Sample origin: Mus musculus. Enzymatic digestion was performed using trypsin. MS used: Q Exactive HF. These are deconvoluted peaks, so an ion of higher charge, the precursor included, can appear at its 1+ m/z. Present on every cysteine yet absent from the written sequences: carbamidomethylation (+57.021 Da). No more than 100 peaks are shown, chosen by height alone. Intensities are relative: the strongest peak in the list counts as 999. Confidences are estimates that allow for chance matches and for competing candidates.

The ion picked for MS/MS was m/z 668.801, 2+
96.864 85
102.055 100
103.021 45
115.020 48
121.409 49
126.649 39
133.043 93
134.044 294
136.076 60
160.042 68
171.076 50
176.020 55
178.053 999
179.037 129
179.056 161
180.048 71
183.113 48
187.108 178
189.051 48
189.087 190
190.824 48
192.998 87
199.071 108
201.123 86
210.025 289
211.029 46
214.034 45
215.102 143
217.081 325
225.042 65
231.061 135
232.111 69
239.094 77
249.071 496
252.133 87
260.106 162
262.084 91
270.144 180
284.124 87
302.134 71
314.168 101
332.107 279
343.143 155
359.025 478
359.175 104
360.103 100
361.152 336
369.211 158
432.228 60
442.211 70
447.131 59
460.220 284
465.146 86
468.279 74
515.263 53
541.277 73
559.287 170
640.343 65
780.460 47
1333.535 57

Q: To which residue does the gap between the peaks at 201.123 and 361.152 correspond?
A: Peak-to-peak difference 160.029; matches cysteine (C) with carbamidomethylation, residue mass 160.031.

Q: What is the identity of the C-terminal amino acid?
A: Aspartate (D)

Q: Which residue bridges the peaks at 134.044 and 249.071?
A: The step is 115.027; aspartate (D) has residue mass 115.027 and matches it.

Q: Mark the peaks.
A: y(2)+ = 249.071, b(3)+ = 361.152, y(1)+ = 134.044, b(4)+ = 460.220, SED internal = 332.107, b(5)+ = 559.287, b(3)-H2O+ = 343.143, y(2)-H2O+ = 231.061, CVV internal = 359.175, VVD internal = 314.168, y(3)-H2O+ = 360.103, imm E = 102.055, imm C(cam) = 133.043, DVS-H2O internal = 284.124, y(4)+ = 465.146, b(2)+ = 201.123, b(5)-H2O+ = 541.277, DVS internal = 302.134, b(4)-H2O+ = 442.211, b(6)-H2O+ = 640.343, a(4)+ = 432.228, y(4)-H2O+ = 447.131, b(2)-H2O+ = 183.113

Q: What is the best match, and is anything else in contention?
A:
1) VTCVVVDVSEDD: firm, 99%

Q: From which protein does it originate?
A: Immunoglobulin heavy constant gamma 2A (Ighg2a, P01865), residues 141 to 152; number of other genes with the same peptide: 11.

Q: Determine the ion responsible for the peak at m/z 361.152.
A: Ion: b(3)+. m/z: 361.152. Corresponds to the first 3 residues (VTC), charge 1+.